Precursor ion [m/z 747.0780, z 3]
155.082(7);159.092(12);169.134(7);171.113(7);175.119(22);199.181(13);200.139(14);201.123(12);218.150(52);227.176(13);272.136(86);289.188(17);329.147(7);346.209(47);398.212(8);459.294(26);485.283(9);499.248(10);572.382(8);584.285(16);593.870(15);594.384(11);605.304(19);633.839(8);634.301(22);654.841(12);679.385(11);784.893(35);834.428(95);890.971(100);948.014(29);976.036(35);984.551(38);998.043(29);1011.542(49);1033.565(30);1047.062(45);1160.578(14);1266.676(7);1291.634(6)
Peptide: RDPGSAPSLGDRVPYVIIGAAK, 99%
Mods: none
Theoretical neutral mass: 2238.2121 Da
Bonds covered: 12 of 21
Protein match: DNA polymerase delta catalytic subunit (Pold1, P52431)
Residues: 908-929
Peak identities: internal PG 155.082; internal LG 171.113; internal II-CO 199.181; y2-H2O 200.139; y2-NH3 201.123; y2 218.150; internal II 227.176; b2 272.136; y3 289.188; y4 346.209; y5 459.294; y6 572.382; b6 584.285; y11 2+ 593.870; b12 2+ 605.304; b13 2+ 654.841; b15 2+ 784.893; b16 2+ 834.428; b17 2+ 890.971; y20 2+ 984.551; b20 2+ 1011.542; b21 2+ 1047.062; b13-NH3 1291.634

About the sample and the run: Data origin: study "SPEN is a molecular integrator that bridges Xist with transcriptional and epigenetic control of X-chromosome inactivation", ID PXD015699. Origin (species): Mus musculus. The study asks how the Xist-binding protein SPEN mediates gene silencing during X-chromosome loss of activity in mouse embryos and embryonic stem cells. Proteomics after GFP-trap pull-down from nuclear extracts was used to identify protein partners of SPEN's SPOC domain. Cleaved with trypsin. The fragmentation method was HCD, and the measurements were made on Q Exactive HF-X.